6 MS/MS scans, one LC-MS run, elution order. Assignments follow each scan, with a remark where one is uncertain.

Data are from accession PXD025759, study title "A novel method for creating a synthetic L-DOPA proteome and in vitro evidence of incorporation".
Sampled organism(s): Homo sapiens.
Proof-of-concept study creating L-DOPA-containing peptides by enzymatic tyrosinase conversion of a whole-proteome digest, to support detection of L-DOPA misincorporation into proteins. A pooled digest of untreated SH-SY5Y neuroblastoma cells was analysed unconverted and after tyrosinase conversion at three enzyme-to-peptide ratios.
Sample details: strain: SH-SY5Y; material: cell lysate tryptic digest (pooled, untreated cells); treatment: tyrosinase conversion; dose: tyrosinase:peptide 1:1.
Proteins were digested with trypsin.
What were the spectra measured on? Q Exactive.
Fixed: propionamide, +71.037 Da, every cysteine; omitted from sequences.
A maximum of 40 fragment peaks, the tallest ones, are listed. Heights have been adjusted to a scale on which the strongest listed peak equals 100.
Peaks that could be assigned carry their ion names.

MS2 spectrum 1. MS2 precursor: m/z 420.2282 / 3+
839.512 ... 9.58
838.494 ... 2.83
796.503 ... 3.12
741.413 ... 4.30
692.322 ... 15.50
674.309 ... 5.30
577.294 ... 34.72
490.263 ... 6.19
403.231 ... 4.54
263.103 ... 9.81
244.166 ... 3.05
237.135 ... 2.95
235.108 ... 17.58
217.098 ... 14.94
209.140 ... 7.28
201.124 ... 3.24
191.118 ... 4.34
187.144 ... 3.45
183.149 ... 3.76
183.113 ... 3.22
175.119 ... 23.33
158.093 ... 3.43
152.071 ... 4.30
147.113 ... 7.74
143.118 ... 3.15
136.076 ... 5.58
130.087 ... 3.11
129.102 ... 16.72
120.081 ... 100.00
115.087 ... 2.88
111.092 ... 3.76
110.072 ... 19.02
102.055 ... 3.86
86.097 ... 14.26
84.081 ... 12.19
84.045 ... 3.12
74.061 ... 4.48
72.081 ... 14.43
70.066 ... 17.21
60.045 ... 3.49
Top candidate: no peptide assigned

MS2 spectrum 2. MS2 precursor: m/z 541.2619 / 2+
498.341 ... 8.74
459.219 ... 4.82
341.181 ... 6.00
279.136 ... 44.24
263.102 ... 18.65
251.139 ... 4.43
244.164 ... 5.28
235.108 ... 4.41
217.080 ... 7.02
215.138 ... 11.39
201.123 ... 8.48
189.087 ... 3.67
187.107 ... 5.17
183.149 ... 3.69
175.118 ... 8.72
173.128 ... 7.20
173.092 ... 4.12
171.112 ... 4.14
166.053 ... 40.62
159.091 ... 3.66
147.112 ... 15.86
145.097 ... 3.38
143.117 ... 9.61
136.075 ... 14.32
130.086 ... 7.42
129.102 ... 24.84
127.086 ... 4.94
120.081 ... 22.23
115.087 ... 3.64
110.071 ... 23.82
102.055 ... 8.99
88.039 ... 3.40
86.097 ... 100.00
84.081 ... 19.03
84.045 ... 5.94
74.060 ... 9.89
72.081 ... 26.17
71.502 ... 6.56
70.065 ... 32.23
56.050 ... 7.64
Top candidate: unidentified

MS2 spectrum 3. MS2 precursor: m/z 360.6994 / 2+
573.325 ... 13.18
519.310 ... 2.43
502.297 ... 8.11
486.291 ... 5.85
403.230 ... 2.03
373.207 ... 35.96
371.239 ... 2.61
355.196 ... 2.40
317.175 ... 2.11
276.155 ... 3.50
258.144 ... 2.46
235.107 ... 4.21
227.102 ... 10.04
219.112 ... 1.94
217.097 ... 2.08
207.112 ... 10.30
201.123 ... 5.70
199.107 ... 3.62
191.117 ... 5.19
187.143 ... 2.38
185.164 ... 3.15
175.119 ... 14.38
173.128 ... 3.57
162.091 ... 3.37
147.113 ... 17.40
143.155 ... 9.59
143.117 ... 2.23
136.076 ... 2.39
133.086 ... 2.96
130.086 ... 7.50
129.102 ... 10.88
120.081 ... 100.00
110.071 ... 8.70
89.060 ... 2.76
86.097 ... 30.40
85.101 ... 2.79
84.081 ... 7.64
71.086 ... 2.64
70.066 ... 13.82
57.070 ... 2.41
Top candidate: unknown

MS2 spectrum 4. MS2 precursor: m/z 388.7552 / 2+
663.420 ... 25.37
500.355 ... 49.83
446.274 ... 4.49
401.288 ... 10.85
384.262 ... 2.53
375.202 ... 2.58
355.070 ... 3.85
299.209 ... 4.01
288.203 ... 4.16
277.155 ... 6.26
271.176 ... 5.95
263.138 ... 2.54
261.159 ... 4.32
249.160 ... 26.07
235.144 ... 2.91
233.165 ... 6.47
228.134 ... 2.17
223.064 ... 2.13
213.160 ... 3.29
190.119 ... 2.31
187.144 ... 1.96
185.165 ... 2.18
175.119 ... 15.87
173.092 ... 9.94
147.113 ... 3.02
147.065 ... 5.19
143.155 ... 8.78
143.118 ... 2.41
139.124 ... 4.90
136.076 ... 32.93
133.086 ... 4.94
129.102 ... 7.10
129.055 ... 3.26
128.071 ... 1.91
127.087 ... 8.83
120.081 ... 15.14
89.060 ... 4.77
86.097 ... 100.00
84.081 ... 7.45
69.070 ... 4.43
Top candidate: no confident match

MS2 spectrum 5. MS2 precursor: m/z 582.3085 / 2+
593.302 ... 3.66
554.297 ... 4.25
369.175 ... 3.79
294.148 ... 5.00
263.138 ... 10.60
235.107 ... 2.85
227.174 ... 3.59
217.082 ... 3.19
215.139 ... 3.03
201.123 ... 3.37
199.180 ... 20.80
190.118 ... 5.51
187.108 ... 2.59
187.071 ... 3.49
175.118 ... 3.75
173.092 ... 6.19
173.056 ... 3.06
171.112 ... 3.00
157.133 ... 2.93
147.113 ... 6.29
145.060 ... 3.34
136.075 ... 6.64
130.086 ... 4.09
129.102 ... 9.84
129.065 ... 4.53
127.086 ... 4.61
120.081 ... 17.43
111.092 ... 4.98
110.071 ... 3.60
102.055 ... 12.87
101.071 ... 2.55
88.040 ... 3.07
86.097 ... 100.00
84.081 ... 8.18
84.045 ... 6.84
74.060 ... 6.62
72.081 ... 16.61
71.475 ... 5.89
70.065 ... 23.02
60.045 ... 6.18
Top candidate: unknown

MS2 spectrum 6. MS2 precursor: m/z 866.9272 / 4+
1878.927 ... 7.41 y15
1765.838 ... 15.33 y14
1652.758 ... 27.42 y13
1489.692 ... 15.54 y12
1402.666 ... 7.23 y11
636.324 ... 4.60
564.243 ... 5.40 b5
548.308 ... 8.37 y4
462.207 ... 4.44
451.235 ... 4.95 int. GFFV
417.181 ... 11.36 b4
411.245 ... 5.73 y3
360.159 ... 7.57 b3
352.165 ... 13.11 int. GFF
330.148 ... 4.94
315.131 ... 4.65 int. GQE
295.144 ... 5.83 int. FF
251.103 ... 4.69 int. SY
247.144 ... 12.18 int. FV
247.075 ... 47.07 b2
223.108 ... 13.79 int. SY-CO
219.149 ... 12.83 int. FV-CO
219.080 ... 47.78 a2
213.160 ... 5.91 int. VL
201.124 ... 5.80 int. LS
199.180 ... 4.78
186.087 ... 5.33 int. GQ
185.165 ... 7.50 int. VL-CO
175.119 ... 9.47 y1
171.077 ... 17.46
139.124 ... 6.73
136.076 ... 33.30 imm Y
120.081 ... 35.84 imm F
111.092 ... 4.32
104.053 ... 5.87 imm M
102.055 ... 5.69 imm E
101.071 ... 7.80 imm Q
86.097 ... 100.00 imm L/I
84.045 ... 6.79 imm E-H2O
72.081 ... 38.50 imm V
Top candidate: DMLGFFVLSYGQEVLIYSMSQEEHLHHVR
Match probability: 90%
Formula: C157H234N40O45S2; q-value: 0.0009